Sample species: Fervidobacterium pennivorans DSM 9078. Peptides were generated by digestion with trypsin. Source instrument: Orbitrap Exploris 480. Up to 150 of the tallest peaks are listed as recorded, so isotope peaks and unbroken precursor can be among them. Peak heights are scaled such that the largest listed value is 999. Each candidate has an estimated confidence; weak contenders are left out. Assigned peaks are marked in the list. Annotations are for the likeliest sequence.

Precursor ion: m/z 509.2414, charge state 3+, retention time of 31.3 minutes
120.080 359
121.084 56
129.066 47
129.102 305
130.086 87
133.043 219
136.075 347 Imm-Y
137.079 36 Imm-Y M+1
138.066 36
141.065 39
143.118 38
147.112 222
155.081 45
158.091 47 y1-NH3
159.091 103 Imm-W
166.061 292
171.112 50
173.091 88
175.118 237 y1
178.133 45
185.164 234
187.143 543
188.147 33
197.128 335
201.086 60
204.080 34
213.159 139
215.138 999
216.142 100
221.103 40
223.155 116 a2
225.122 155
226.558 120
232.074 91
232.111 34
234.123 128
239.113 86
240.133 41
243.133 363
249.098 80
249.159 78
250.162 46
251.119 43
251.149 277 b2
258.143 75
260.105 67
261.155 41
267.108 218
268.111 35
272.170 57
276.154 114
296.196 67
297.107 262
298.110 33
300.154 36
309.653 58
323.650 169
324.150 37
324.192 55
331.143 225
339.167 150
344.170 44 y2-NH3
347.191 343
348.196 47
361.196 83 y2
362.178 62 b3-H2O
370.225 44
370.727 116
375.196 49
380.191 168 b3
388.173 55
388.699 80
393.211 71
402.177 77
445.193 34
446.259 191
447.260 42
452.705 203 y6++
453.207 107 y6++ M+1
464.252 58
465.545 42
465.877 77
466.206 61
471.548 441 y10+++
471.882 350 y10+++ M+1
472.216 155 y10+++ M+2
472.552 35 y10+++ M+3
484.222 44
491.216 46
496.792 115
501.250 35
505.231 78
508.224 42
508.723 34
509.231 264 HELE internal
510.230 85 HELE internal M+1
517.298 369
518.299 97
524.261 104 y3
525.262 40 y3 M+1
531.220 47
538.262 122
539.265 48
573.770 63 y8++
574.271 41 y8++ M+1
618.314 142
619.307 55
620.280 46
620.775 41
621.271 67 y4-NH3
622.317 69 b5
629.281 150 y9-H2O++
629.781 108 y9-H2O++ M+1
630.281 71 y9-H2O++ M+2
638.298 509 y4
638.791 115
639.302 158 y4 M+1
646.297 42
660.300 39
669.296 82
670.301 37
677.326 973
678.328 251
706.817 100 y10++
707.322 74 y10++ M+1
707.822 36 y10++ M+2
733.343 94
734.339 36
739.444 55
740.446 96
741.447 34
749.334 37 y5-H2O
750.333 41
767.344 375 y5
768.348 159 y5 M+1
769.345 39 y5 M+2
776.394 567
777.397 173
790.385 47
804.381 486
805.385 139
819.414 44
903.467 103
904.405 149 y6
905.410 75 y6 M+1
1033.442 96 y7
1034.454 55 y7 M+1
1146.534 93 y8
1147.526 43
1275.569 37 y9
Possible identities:
1) IHELEHENYWR (prob. 90%)
Precursor error: -5.6 ppm
Explained intensity: 30%
Bond coverage: 10 of 10
Protein match: Phosphoribosylglycinamide formyltransferase (purN, H9UES1)
Position in protein: 170-180
Taxon: Fervidobacterium pennivorans
Measured neutral mass: 1524.702 Da
Order not shown by the fragments: none
Probably mixed in: TIADLSGGER (2+), giving b2 215.14, y5 505.23, y6 618.31, y7 733.34, y8 804.38